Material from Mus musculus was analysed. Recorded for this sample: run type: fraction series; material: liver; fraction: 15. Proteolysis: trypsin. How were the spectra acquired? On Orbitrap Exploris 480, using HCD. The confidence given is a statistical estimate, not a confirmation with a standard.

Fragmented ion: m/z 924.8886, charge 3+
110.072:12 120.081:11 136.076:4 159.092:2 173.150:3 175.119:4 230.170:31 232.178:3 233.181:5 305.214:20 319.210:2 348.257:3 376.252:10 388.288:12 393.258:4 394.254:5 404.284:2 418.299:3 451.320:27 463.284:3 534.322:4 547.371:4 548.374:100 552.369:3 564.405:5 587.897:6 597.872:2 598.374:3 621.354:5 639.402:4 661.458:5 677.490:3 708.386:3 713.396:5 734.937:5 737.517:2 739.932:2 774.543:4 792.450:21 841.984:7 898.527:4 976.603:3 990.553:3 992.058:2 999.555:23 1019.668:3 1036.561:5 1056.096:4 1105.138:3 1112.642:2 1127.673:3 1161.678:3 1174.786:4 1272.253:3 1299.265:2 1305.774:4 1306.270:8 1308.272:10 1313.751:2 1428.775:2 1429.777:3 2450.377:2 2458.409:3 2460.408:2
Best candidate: [TMTpro]-K[TMTpro]NFEWVADRVELLLK[TMTpro] (90%)
Modified residues: a TMTpro tag on the N-terminus, a TMTpro tag on K1 and a TMTpro tag on K15 | Error: -2.9 ppm | Share of listed intensity explained: 20% | Bond coverage: 8 of 14 | Protein match: Bifunctional phosphoribosylaminoimidazole carboxylase/phosphoribosylaminoimidazole succinocarboxamide synthetase (Paics, Q9DCL9) | Taxon: Mus musculus | Precursor neutral mass: 2771.644 Da
Peak annotations: y1+ (451.320) | y2+ (564.405) | y3+ (677.490) | y7+ (1174.786) | y7++ (587.897) | b1+ (737.517) | b4+ (1127.673) | b5+ (1313.751) | b11++ (992.058) | b13++ (1105.138) | b14++ (1161.678) | imm(F) (120.081) | imm(W) (159.092) | tag ion (305.214)